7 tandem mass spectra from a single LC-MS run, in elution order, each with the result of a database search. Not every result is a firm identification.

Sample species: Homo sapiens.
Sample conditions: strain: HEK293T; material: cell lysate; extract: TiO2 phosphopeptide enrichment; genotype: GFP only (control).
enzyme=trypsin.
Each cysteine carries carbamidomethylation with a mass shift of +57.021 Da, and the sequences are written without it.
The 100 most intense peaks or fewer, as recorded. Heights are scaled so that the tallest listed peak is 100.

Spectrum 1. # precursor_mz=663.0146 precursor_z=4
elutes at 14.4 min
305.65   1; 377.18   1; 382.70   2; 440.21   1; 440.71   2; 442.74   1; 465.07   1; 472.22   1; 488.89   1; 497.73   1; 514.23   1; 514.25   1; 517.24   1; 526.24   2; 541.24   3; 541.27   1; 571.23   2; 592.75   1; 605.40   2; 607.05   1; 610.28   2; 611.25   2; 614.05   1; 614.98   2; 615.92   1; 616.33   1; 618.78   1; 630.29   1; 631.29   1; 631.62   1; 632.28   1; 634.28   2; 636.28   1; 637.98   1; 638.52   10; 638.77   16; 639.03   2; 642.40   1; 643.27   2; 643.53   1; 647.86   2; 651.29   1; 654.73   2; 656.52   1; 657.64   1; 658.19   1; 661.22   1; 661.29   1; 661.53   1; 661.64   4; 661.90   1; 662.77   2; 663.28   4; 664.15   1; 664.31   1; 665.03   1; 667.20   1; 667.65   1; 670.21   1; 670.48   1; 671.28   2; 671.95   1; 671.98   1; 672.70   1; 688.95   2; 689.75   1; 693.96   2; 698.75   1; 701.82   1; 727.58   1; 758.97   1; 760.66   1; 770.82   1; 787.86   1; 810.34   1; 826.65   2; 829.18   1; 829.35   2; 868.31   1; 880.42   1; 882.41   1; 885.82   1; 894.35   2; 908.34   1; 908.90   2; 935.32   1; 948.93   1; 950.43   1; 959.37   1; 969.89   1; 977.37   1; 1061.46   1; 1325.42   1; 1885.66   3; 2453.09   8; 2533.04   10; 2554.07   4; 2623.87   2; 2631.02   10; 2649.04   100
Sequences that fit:
- REGES[+79.9663]PTAS[+79.9663]PHSSATDDLHHSDR (prob. 80%)
Precursor neutral mass: 2648.029 Da
Fragment assignments:
377.18  y3
382.70  y6^2
440.21  y7^2
472.22  b4
497.73  y8^2
541.24  b5-H3PO4
634.28  y5-NH3
638.52  prec-H3PO4^4
638.77  prec-H3PO4^4+i
689.75  b12-H2O^2
698.75  b12^2
787.86  y14^2
885.82  b16^2
894.35  b17-H3PO4^2
977.37  b9-H3PO4
2649.04  prec

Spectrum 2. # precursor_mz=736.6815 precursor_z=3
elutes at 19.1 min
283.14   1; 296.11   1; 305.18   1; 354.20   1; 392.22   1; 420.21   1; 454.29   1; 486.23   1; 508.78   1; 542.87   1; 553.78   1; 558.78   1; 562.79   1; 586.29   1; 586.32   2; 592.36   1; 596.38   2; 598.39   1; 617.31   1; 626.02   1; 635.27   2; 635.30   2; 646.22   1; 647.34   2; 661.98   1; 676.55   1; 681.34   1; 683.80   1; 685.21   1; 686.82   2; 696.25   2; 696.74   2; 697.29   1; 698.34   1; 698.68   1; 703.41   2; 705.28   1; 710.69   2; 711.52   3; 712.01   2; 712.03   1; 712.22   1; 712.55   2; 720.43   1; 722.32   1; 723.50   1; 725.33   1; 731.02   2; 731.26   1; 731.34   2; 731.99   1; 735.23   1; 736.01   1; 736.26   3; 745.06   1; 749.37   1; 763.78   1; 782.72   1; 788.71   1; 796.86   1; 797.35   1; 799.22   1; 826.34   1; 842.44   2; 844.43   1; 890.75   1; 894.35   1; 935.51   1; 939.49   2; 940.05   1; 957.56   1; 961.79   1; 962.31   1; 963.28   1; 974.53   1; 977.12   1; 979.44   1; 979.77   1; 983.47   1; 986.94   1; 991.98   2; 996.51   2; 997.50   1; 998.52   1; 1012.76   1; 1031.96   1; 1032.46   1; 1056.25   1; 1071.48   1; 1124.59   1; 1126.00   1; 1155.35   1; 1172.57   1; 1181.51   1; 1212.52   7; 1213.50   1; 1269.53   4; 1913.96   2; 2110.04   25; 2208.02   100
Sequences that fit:
- KS[+79.9663]PSRLS[+79.9663]PAQGPPQPQSSAK (prob. 75%)
- KSPS[+79.9663]RLS[+79.9663]PAQGPPQPQSSAK (prob. 10%)
The site of the modification is ambiguous.
Precursor neutral mass: 2207.023 Da
Fragment assignments for the first candidate:
296.11  b2
305.18  y3
392.22  y4
553.78  y11-H2O^2
562.79  y11^2
586.29  b11-H3PO4^2
617.31  y6
635.27  b11^2
681.34  y14-H3PO4^2
683.80  b12^2
749.37  b6
842.44  y8
939.49  y9
986.94  b18-H2O^2
996.51  y10
1031.96  y19-NH3^2
1032.46  y19-NH3^2+i
1212.52  b10
1269.53  b11
2208.02  prec

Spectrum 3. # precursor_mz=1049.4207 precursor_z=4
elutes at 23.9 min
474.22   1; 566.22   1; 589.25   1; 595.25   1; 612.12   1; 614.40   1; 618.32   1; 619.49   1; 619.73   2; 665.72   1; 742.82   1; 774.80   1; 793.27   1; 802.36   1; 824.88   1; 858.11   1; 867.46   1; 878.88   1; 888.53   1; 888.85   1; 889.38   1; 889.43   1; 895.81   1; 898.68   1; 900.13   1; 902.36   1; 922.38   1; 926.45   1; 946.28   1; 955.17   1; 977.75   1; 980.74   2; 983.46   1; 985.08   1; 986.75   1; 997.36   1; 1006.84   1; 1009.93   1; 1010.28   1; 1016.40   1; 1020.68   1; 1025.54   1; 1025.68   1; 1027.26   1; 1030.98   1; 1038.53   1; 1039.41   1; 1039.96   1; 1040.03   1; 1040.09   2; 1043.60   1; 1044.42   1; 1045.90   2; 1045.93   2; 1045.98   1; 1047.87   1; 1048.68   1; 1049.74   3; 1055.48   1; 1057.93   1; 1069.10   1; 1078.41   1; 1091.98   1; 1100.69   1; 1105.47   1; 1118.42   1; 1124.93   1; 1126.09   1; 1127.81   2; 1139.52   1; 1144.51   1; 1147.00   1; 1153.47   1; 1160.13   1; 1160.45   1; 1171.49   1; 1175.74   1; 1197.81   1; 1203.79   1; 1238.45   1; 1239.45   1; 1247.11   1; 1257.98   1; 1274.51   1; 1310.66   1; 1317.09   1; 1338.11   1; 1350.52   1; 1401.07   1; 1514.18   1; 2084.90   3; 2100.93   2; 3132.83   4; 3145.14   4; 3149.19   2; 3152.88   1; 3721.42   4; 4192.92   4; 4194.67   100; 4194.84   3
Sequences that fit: no peptide assigned
Precursor neutral mass: 4193.654 Da

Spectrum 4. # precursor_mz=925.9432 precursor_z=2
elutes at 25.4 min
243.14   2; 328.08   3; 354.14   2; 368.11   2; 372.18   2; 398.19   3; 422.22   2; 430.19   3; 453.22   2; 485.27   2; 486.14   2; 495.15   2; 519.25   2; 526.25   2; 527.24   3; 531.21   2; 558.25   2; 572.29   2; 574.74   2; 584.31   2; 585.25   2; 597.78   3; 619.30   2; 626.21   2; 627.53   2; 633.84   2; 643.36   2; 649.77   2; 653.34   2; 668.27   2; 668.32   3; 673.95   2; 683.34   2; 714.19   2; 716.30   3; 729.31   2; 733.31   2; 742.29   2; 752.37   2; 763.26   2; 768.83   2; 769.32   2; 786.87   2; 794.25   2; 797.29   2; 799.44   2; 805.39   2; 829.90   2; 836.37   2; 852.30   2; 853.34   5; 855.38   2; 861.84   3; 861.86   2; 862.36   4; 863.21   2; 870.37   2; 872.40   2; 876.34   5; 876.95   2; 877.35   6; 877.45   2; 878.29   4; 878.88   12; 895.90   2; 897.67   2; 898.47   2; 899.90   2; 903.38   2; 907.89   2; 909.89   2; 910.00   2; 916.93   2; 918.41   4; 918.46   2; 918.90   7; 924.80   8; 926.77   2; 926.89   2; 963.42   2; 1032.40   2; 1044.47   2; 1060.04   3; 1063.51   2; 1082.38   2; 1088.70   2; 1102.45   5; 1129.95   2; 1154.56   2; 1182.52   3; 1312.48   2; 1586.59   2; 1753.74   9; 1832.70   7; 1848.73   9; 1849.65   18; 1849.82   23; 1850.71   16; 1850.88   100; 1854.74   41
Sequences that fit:
- IEEVLSPEGSPSKS[+79.9663]PSK (prob. 20%)
- IEEVLSPEGSPSKSPS[+79.9663]K (prob. 20%)
- IEEVLS[+79.9663]PEGSPSKSPSK (prob. 5%)
- IEEVLSPEGS[+79.9663]PSKSPSK (prob. 5%)
The site of the modification is ambiguous.
Precursor neutral mass: 1849.872 Da
Fragment assignments for the first candidate:
243.14  b2
372.18  b3
653.34  b6-H2O
799.44  y8-H3PO4
876.95  prec-H3PO4^2
877.45  prec-H3PO4^2+i
916.93  prec-H2O^2
1850.88  prec

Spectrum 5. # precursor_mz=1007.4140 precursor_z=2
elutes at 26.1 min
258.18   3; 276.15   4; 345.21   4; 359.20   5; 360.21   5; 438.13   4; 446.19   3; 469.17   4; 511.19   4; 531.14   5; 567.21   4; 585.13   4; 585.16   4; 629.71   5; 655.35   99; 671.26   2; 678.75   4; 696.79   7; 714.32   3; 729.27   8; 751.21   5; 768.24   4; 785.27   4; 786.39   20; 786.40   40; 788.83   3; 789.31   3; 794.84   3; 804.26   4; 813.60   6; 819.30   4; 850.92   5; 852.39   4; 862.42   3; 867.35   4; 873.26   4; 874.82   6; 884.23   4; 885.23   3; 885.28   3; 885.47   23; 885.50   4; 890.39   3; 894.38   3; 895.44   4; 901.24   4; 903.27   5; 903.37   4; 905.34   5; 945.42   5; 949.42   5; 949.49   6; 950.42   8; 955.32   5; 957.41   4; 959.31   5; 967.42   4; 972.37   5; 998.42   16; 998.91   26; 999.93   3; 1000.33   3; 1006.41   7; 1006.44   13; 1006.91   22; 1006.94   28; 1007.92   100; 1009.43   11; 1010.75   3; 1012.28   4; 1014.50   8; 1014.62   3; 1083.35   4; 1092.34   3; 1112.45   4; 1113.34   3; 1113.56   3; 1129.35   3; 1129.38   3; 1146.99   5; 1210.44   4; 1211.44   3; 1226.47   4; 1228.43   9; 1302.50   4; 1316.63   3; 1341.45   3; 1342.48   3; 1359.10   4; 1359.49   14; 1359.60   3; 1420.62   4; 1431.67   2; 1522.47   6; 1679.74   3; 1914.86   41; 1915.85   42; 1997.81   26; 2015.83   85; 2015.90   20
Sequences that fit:
- NTSS[+79.9663]DNSDVEVMPAQSPR (prob. 40%)
- NT[+79.9663]SSDNSDVEVMPAQSPR (prob. 25%)
- NTS[+79.9663]SDNSDVEVMPAQSPR (prob. 15%)
- NTSSDNS[+79.9663]DVEVMPAQSPR (prob. 5%)
The site of the modification is ambiguous.
Precursor neutral mass: 2012.813 Da
Fragment assignments for the first candidate:
359.20  y3
585.16  b5
655.35  y6
786.39  y7
873.26  a8
884.23  b8-NH3
885.23  b8-NH3+i
885.47  y8
901.24  b8
998.42  prec-H2O^2
998.91  prec-NH3^2
1000.33  b9
1014.50  y9
1113.56  y10
1129.35  b10
1210.44  b11-H2O
1211.44  b11-H2O+i
1228.43  b11
1341.45  b12-H2O
1342.48  b12-NH3
1359.49  b12

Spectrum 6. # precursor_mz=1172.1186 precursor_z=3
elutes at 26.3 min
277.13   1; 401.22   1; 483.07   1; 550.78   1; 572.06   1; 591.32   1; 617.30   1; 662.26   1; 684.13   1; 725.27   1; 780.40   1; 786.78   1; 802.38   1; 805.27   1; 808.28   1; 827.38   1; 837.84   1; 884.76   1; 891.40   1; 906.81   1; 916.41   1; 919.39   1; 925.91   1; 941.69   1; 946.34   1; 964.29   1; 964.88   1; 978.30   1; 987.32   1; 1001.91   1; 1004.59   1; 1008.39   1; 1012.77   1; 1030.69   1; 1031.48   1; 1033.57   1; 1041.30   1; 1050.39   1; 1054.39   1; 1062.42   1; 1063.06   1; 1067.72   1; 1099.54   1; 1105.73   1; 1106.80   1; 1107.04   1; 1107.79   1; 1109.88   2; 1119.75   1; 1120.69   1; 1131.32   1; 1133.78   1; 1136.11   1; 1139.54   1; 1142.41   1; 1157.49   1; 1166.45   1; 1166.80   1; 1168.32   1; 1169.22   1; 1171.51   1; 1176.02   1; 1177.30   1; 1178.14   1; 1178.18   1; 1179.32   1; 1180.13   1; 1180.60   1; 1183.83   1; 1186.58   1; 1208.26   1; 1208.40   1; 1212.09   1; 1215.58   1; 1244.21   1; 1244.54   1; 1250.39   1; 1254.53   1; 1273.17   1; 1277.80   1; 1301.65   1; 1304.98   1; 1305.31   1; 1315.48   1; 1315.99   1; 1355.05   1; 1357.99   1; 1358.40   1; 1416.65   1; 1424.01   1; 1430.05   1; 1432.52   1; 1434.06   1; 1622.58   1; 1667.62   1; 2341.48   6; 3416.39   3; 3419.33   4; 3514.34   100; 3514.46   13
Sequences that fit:
- ES[+79.9663]ESALM[+15.9949]EDRDESEVSDEGGS[+79.9663]PISSEGQEPR (prob. 15%)
- ESES[+79.9663]ALM[+15.9949]EDRDESEVSDEGGS[+79.9663]PISSEGQEPR (prob. 15%)
- ESESALM[+15.9949]EDRDES[+79.9663]EVSDEGGS[+79.9663]PISSEGQEPR (prob. 5%)
- ESESALM[+15.9949]EDRDESEVS[+79.9663]DEGGS[+79.9663]PISSEGQEPR (prob. 5%)
The site of the modification is ambiguous.
Precursor neutral mass: 3513.334 Da
Fragment assignments for the first candidate:
401.22  y3
802.38  y7
1099.54  y10
1166.45  prec-NH3^3
1208.40  b21^2
1304.98  b23-NH3^2
3514.34  prec

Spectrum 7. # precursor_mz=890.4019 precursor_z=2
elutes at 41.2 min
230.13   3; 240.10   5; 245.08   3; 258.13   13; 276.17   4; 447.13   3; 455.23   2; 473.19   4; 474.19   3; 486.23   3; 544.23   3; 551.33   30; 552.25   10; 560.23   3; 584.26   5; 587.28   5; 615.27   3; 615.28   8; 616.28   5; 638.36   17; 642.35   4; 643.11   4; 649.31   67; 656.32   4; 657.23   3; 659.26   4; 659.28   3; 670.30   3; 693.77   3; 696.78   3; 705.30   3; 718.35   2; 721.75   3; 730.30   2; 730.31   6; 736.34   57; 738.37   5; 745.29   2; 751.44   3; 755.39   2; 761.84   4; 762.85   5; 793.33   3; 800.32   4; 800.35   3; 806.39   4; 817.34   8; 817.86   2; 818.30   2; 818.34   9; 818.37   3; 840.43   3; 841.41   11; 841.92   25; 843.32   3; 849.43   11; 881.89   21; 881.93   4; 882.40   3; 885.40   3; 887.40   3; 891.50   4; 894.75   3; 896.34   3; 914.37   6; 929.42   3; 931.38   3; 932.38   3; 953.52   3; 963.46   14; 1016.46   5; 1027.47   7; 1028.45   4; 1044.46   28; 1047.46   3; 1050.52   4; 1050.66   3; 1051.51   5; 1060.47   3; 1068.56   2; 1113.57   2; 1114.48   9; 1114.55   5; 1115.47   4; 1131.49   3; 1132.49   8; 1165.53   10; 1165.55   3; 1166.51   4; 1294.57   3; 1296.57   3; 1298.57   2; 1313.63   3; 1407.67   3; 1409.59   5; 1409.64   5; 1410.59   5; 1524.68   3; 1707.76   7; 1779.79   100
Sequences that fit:
- AWLDEDSNLSPS[+79.9663]PLR (prob. 99%)
Calculated monoisotopic mass: 1778.7876 Da | Precursor neutral mass: 1778.789 Da | Order not fixed by the main ion series: A1-W2, S12-R15
Fragment assignments:
230.13  a2
245.08  DE internal
258.13  b2
447.13  DEDS internal
473.19  LDED internal
486.23  b4
551.33  y5-H3PO4
552.25  y4
587.28  a5
615.28  b5
638.36  y6-H3PO4
649.31  y5
656.32  y12-H3PO4^2
696.78  y12-NH3^2
705.30  y12^2
730.30  b6
736.34  y6
751.44  y7-H3PO4
761.84  y13^2
817.34  b7
841.41  prec-H3PO4^2
849.43  y7
881.89  prec-NH3^2
914.37  b8-NH3
931.38  b8
932.38  b8+i
963.46  y8
1044.46  b9
1114.48  b10-NH3
1131.49  b10
1165.53  y10
1294.57  y11
1409.59  y12
1410.59  y12+i
1779.79  prec